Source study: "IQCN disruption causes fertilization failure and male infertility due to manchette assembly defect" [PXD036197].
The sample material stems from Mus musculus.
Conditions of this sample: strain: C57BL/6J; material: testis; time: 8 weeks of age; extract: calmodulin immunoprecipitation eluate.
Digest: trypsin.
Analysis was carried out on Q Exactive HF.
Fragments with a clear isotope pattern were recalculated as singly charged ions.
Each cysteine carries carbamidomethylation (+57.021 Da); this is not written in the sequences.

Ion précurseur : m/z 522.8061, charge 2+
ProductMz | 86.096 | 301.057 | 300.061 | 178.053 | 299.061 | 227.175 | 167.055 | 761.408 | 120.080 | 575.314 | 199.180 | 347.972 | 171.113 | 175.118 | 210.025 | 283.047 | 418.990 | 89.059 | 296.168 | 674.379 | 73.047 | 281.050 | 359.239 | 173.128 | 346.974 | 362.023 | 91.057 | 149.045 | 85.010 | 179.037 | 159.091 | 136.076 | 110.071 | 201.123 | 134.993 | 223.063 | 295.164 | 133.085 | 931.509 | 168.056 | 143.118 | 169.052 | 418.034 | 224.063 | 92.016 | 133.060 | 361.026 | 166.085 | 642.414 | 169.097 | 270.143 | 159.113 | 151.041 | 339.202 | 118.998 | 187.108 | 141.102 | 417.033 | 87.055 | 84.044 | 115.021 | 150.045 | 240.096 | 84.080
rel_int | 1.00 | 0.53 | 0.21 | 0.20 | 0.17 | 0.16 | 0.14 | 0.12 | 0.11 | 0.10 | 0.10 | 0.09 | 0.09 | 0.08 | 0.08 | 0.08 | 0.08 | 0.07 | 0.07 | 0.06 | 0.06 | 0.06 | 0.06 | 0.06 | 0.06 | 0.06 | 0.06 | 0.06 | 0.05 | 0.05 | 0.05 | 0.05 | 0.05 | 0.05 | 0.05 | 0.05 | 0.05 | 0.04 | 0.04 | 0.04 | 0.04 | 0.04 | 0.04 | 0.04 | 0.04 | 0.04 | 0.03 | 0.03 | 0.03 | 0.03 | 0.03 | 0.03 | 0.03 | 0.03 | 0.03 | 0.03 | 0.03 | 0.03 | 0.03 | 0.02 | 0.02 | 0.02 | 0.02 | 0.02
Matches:
* IGLSVTDLAR, 90%
Formula: C45H81N13O15
Monoisotopic mass: 1043.5975 Da
Precursor mass error: +0.1 ppm
Share of listed intensity explained: 30%
Backbone bonds with an ion: 7 of 9
Precursor neutral mass: 1043.598 Da
Specificity: one end was not made by the enzyme
Stretches of unproven order: T6-D7, L8-A9
Assigned peaks: 86.096 (L/I immonium) | 143.118 (a(2)+) | 171.113 (b(2)+) | 175.118 (y(1)+) | 359.239 (y(3)+) | 575.314 (y(5)+) | 674.379 (y(6)+) | 761.408 (y(7)+) | 931.509 (y(9)+)